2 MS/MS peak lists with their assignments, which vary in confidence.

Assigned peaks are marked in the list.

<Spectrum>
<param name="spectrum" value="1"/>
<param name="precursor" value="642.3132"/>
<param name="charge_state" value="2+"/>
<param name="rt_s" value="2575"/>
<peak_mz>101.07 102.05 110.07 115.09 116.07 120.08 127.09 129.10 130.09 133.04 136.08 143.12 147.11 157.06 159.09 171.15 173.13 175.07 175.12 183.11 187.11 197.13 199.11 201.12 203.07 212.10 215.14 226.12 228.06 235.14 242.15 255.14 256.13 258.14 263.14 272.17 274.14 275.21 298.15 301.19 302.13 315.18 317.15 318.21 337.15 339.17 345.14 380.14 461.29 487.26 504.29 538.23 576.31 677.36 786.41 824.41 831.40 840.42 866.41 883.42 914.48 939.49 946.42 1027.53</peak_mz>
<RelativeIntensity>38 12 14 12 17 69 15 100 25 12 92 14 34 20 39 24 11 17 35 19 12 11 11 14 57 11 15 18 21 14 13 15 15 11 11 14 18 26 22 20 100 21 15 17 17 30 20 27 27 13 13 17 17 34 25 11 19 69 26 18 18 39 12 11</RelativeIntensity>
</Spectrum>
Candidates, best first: unidentified

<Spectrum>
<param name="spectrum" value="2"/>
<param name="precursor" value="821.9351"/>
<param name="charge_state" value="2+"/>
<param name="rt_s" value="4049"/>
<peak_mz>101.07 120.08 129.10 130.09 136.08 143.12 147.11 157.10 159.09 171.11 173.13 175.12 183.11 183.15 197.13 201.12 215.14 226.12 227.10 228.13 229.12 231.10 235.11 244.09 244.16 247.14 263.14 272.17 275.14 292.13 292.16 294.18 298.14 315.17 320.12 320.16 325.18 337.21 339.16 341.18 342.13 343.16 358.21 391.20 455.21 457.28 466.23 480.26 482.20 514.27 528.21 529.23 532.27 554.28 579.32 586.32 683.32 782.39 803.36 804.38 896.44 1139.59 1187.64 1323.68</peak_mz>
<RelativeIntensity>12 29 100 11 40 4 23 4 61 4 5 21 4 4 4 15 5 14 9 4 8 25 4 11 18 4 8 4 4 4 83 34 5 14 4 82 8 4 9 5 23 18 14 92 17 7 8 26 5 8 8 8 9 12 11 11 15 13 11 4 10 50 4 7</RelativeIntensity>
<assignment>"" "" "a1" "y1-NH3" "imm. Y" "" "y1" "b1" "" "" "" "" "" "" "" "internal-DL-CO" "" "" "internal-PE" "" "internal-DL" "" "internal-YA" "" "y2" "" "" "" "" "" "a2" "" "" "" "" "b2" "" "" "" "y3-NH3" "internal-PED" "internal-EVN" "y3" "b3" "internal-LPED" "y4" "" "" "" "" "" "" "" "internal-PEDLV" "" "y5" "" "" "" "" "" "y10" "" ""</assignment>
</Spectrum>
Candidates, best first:
* [Carbamidomethyl]-VYALPEDLVEVNPK 0.85
* anything else 0.15
PTMs: carbamidomethylation on the N-terminus
Matched intensity: 59%
Stretches of unproven order: P5-V9

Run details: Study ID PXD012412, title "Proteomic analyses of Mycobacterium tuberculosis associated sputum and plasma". Species listed for the study: Mycobacterium tuberculosis and Homo sapiens. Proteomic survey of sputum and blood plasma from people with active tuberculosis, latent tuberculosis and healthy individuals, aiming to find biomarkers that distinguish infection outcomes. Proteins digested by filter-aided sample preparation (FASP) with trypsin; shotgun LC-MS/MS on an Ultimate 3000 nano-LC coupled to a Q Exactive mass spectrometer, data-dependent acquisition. Conditions of this sample: extract: FASP tryptic digest. The proteins were cleaved with trypsin. Spectra were acquired by HCD fragmentation; the instrument was Q Exactive.